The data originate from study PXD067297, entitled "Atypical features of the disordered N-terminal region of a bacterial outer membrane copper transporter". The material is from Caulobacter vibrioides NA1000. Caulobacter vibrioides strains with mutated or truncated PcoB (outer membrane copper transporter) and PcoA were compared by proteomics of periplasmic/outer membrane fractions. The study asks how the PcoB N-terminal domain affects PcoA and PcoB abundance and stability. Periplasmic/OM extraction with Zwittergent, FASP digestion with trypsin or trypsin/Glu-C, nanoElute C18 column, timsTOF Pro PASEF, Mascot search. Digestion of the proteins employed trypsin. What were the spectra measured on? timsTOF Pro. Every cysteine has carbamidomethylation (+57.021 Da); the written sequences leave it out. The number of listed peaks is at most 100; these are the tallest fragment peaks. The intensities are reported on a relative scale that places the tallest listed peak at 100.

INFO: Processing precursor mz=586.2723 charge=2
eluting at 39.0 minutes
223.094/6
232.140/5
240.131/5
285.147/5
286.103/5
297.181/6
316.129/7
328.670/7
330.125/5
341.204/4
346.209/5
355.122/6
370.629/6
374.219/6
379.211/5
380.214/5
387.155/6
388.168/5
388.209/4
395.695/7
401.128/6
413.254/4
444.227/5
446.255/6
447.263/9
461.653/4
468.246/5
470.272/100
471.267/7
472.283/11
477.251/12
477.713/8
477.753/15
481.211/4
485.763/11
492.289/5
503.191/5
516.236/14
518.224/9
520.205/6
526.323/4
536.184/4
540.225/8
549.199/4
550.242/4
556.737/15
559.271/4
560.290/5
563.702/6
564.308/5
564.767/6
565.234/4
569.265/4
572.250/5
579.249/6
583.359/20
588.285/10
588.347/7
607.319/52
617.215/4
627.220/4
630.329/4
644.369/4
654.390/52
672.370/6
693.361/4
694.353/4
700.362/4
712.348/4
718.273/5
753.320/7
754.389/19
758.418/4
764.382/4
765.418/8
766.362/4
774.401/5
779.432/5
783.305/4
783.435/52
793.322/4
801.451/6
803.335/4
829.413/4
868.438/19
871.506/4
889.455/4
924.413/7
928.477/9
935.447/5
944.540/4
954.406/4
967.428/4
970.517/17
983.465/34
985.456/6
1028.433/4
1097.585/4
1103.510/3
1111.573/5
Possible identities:
#1 TSDNFDLFGR | high, 99%
Molecular formula: C51H74N14O18
Theoretical neutral mass: 1170.5306 Da
Error: -0.4 ppm
Intensity explained: 18%
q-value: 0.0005
Source protein: TonB-dependent outer membrane receptor ChvT (chvT, A0A0H3CCA6)
Species: Caulobacter vibrioides
Measured neutral mass: 1170.530 Da
Cleavage: one end was not made by the enzyme
Order not shown by the fragments: T1-S2, G9-R10
Annotated peaks: 232.140 y2; 286.103 b3-H2O; 379.211 y3; 401.128 b4-NH3; 492.289 y4; 565.234 b5; 607.319 y5; 754.389 y6; 793.322 b7; 868.438 y7; 983.465 y8